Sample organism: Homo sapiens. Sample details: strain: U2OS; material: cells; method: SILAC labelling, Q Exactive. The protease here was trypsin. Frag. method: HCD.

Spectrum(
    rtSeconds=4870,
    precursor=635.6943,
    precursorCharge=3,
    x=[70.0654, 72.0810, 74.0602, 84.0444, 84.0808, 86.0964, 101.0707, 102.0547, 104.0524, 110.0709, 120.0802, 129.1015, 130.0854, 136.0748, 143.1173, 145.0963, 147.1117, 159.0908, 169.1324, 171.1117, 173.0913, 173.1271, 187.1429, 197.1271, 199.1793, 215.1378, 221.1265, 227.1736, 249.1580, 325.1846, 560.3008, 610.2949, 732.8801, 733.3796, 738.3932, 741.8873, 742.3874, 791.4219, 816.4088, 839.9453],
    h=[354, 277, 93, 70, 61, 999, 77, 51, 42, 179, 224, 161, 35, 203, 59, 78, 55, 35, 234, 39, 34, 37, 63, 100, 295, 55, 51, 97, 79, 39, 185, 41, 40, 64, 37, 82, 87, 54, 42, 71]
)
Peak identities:
147.1117	y1
74.0602	y1^2
610.2949	y5
738.3932	y6
741.8873	y12^2
791.4219	y13^2
839.9453	y14^2
560.3008	y14^3
227.1736	b2
129.1015	y1-H2O
130.0854	y1-NH3
732.8801	y12-H2O^2
733.3796	y12-NH3^2
199.1793	a2
169.1324	internal PV-CO
197.1271	internal PV
325.1846	internal PVQ
70.0654	imm. P
72.0810	imm. V
84.0444	imm. E-H2O
84.0808	imm. K-NH3
86.0964	imm. L/I
101.0707	imm. Q
102.0547	imm. E
104.0524	imm. M
120.0802	imm. F
742.3874	y12^2 isotope
Peptide candidates:
1. LLPVQENFLLKFQGMK (high)
PTMs: none; Theoretical neutral mass: 1904.0594 Da; Precursor error: +0.9 ppm; Share of listed intensity explained: 80%; Bond coverage: 6 of 15; Organism: Homo sapiens; Observed mass: 1904.061 Da; Residues the ladder does not order: Q5-L10, F12-M15